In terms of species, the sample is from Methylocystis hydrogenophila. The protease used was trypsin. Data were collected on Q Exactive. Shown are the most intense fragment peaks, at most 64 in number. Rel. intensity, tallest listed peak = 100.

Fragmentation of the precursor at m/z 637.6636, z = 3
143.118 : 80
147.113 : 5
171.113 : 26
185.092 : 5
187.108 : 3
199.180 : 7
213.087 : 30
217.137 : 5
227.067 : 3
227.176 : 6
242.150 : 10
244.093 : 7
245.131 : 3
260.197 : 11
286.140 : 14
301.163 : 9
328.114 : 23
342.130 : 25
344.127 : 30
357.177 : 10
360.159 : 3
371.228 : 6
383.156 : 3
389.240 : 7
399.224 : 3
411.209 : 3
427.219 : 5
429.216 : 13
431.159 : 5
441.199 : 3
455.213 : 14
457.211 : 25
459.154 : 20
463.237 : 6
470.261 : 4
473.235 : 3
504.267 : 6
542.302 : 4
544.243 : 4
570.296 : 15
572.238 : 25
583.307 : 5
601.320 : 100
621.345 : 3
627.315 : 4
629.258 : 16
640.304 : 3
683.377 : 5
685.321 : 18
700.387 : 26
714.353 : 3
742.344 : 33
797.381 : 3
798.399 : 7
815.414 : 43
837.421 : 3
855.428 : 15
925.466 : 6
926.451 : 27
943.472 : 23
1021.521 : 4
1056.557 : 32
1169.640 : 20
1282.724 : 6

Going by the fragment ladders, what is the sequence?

Neutral mass 1909.969 Da (precursor m/z 637.6636, 3+).

y ions, from the C-terminus, starting at water plus a proton (19.018):
y1 147.113: +128.095 = K
y2 260.197: +113.084 = L/I
y3 389.240: +129.043 = E
y4 504.267: +115.027 = D
y5 601.320: +97.053 = P
y6 700.387: +99.067 = V
y7 815.414: +115.027 = D
y8 943.472: +128.058 = Q
y9 1056.557: +113.085 = L/I
y10 1169.640: +113.083 = L/I
y11 1282.724: +113.084 = L/I
From the last y ion to the intact peptide (MH+): 628.25 = an unresolved gap

b ladder, read from the N-terminal end, beginning with a proton (1.007):
b2 171.113: +170.106 = possibly A + V, or G + L/I
b3 286.140: +115.027 = D
b 629.258: +343.118 = an unresolved gap
b 742.344: +113.086 = L/I
b 855.428: +113.084 = L/I

Putting the steps together: <170.106>D<343.118>LLLQDVPDELK. This is not a full sequence. Leu and Ile weigh the same, so both are written L.

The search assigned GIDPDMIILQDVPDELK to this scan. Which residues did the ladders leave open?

170.106: GI, 170.106 by calculation
343.118: PDM, 343.120 by calculation
Total: 1909.971 Da calculated, 1909.969 Da from the precursor.

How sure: 99%
Matched peaks: y5 at 601.320, a2 at 143.118, y7 at 815.414, b7 at 742.344, y9 at 1056.557, int. PDM at 344.127, int. DP at 213.087, y8-NH3 at 926.451, y6 at 700.387, b2 at 171.113, int. PDMI at 457.211, int. PDE at 342.130, y8 at 943.472, int. DPD at 328.114, int. DPDM at 459.154, y10 at 1169.640, b6 at 629.258, int. PDMII at 570.296, b8 at 855.428, int. PDEL at 455.213, b3 at 286.140, y2 at 260.197, int. LQ at 242.150, int. LQD at 357.177, y5 2+ at 301.163, int. QD at 244.093, int. II-CO at 199.180, y3 at 389.240, y4 at 504.267, y8-H2O at 925.466, y11 at 1282.724, y3-H2O at 371.228, y8-H2O 2+ at 463.237, int. II at 227.176, y1 at 147.113, int. MI-CO at 217.137, y5-H2O at 583.307, int. PDMIIL at 683.377, int. DP-CO at 185.092, int. ILQD at 470.261, int. DMI at 360.159, int. MI at 245.131, a7 at 714.353, b8-H2O at 837.421, int. IDPD at 441.199